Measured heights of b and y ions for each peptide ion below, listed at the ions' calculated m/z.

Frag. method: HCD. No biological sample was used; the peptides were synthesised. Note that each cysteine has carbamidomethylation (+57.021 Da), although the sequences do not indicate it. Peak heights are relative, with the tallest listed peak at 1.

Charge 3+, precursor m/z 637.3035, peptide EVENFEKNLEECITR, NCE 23
-----
175.119   0.07 <y1>
229.118   0.21 <b2>
275.144   0.07 <y4(2+)>
276.167   0.20 <y2>
339.666   0.12 <y5(2+)>
358.161   0.05 <b3>
389.251   0.18 <y3>
404.187   0.06 <y6(2+)>
460.729   0.08 <y7(2+)>
472.204   0.02 <b4>
495.730   0.05 <b8(2+)>
517.750   0.02 <y8(2+)>
549.281   0.44 <y4>
552.272   0.05 <b9(2+)>
581.798   0.16 <y9(2+)>
616.793   0.07 <b10(2+)>
619.272   0.05 <b5>
646.319   0.39 <y10(2+)>
678.324   1.00 <y5>
681.315   0.04 <b11(2+)>
719.853   0.34 <y11(2+)>
748.315   0.02 <b6>
776.875   0.49 <y12(2+)>
807.367   0.64 <y6>
841.396   0.93 <y13(2+)>
876.410   0.04 <b7>
890.930   0.03 <y14(2+)>
920.451   0.06 <y7>
990.453   0.07 <b8>
1034.494   0.05 <y8>
1103.537   0.03 <b9>
1232.579   0.02 <b10>
-----

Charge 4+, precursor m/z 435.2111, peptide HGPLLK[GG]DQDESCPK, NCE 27
-----
147.113   0.08 <y1>
195.088   0.11 <b2>
244.166   0.36 <y2>
246.118   0.02 <y4(2+)>
292.140   0.06 <b3>
380.727   0.04 <b6(2+)>
404.196   0.09 <y3>
405.224   1.00 <b4>
491.228   0.43 <y4>
518.309   0.20 <b5>
559.783   0.06 <b9(2+)>
610.764   0.49 <y9(2+)>
620.271   0.16 <y5>
667.306   0.13 <y10(2+)>
667.820   0.07 <b11(2+)>
735.298   0.19 <y6>
863.356   0.07 <y7>
978.383   0.12 <y8>
-----

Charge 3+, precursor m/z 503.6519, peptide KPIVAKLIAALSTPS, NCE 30
-----
203.103   1.00 <y2>
226.155   0.03 <b2>
304.150   0.02 <y3>
339.239   0.03 <b3>
375.765   0.02 <b7(2+)>
432.307   0.02 <b8(2+)>
438.307   0.05 <b4>
467.826   0.02 <b9(2+)>
503.345   0.08 <b10(2+)>
509.345   0.07 <b5>
559.887   0.07 <b11(2+)>
603.403   0.03 <b12(2+)>
637.440   0.03 <b6>
653.926   0.03 <b13(2+)>
750.524   0.02 <b7>
863.608   0.02 <b8>
934.645   0.01 <b9>
1005.682   0.02 <b10>
-----

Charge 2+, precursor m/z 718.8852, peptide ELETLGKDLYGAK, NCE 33
-----
147.113   0.23 <y1>
218.150   0.12 <y2>
243.134   0.42 <b2>
275.171   0.27 <y3>
372.177   0.16 <b3>
426.235   0.06 <y8(2+)>
438.235   0.22 <y4>
473.224   0.11 <b4>
482.777   0.11 <y9(2+)>
533.301   0.27 <y10(2+)>
551.319   0.23 <y5>
586.308   0.02 <b5>
597.822   0.31 <y11(2+)>
643.330   0.01 <b6>
654.364   0.15 <y12(2+)>
666.346   0.23 <y6>
794.441   0.16 <y7>
851.462   1.00 <y8>
886.452   0.07 <b8>
964.546   0.39 <y9>
999.536   0.03 <b9>
1065.594   0.38 <y10>
1162.599   0.02 <b10>
1194.636   0.26 <y11>
1290.658   0.02 <b12>
-----

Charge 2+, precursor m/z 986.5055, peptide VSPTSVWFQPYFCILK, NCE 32
-----
147.113   0.08 <y1>
187.108   0.07 <b2>
260.197   0.10 <y2>
284.160   0.01 <b3>
373.281   0.06 <y3>
385.208   0.21 <b4>
472.240   0.12 <b5>
533.312   0.22 <y4>
680.380   0.15 <y5>
757.388   0.05 <b7>
893.455   0.02 <y14(2+)>
904.456   0.04 <b8>
940.496   1.00 <y7>
1032.515   0.02 <b9>
1068.555   0.15 <y8>
1215.623   0.41 <y9>
1401.702   0.52 <y10>
1500.771   0.08 <y11>
1587.803   0.08 <y12>
1688.850   0.04 <y13>
1785.903   0.02 <y14>
-----

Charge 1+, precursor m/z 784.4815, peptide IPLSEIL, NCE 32
-----
132.102   0.01 <y1>
211.144   0.60 <b2>
245.186   0.09 <y2>
324.228   0.25 <b3>
411.260   0.18 <b4>
461.261   0.02 <y4>
540.303   1.00 <b5>
653.387   0.37 <b6>
671.397   0.32 <y6>
-----

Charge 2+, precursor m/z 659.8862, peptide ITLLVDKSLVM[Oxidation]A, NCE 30
-----
215.139   0.72 <b2>
237.090   0.86 <y2>
328.223   0.46 <b3>
336.159   0.16 <y3>
441.307   0.19 <b4>
536.275   0.07 <y5>
540.376   0.09 <b5>
664.370   0.14 <y6>
779.397   0.58 <y7>
870.529   0.19 <b8>
878.465   1.00 <y8>
983.614   0.15 <b9>
991.549   0.54 <y9>
1082.682   0.14 <b10>
1104.633   0.25 <y10>
1205.681   0.09 <y11>
-----

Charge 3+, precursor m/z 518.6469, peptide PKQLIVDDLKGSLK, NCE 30
-----
147.113   0.79 <y1>
226.155   1.00 <b2>
260.197   0.18 <y2>
266.676   0.10 <y5(2+)>
290.694   0.06 <b5(2+)>
323.218   0.90 <y6(2+)>
340.229   0.03 <b6(2+)>
347.229   0.03 <y3>
354.214   0.37 <b3>
380.732   0.32 <y7(2+)>
397.742   0.08 <b7(2+)>
404.250   0.53 <y4>
438.245   0.19 <y8(2+)>
455.256   0.16 <b8(2+)>
467.298   0.27 <b4>
487.779   0.45 <y9(2+)>
532.345   0.42 <y5>
544.322   0.31 <y10(2+)>
575.845   0.05 <b10(2+)>
580.382   0.34 <b5>
600.864   0.42 <y11(2+)>
604.356   0.03 <b11(2+)>
645.429   0.21 <y6>
647.872   0.15 <b12(2+)>
664.893   0.53 <y12(2+)>
679.450   0.11 <b6>
704.414   0.15 <b13(2+)>
728.940   0.50 <y13(2+)>
760.456   0.24 <y7>
794.477   0.06 <b7>
875.483   0.63 <y8>
909.504   0.26 <b8>
974.552   0.55 <y9>
1022.588   0.05 <b9>
1087.636   0.21 <y10>
1200.720   0.06 <y11>
-----

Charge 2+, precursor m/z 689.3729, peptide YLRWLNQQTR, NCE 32
-----
175.119   0.54 <y1>
276.167   0.12 <y2>
277.155   0.24 <b2>
404.225   0.09 <y3>
433.256   0.43 <b3>
487.764   0.08 <b7(2+)>
532.284   0.14 <y4>
551.299   0.19 <y8(2+)>
551.793   0.10 <b8(2+)>
602.317   0.09 <b9(2+)>
607.841   0.13 <y9(2+)>
619.335   0.10 <b4>
646.327   0.48 <y5>
732.419   0.26 <b5>
759.411   0.47 <y6>
846.462   0.24 <b6>
945.490   1.00 <y7>
974.521   0.25 <b7>
1102.579   0.16 <b8>
1203.627   0.16 <b9>
-----

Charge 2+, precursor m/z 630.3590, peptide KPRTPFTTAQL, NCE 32
-----
132.102   0.06 <y1>
226.155   0.03 <b2>
260.160   0.29 <y2>
331.198   0.05 <y3>
382.256   0.04 <b3>
414.740   0.11 <b7(2+)>
432.245   0.04 <y4>
465.264   0.41 <b8(2+)>
483.304   0.05 <b4>
500.782   0.70 <b9(2+)>
533.293   0.02 <y5>
564.812   0.86 <b10(2+)>
566.311   0.02 <y10(2+)>
727.425   0.19 <b6>
777.414   0.02 <y7>
828.473   0.18 <b7>
929.520   0.21 <b8>
1000.557   1.00 <b9>
1034.563   0.05 <y9>
1128.616   0.11 <b10>
1131.616   0.19 <y10>
-----

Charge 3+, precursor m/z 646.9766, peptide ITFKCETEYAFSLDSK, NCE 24
-----
147.113   0.04 <y1>
215.139   0.27 <b2>
234.145   0.11 <y2>
348.682   0.07 <y6(2+)>
349.172   0.05 <y3>
440.715   0.04 <b7(2+)>
462.256   0.11 <y4>
465.732   0.15 <y8(2+)>
505.237   0.15 <b8(2+)>
549.288   0.30 <y5>
586.768   0.21 <b9(2+)>
622.287   0.19 <b10(2+)>
696.356   1.00 <y6>
767.393   0.64 <y7>
779.376   0.07 <b6>
789.361   0.04 <y13(2+)>
862.895   0.53 <y14(2+)>
880.423   0.08 <b7>
913.419   0.35 <y15(2+)>
930.457   0.49 <y8>
1009.466   0.48 <b8>
1059.499   0.10 <y9>
1172.529   0.08 <b9>
1243.566   0.08 <b10>
-----

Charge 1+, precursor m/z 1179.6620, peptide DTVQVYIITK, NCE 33
-----
147.113   0.05 <y1>
217.082   0.12 <b2>
248.160   0.23 <y2>
316.150   0.27 <b3>
361.245   0.22 <y3>
444.209   0.86 <b4>
474.329   0.26 <y4>
543.277   1.00 <b5>
637.392   0.32 <y5>
706.341   0.50 <b6>
736.460   0.09 <y6>
819.425   0.16 <b7>
864.519   0.04 <y7>
932.509   0.02 <b8>
963.587   0.01 <y8>
1064.635   0.01 <y9>
-----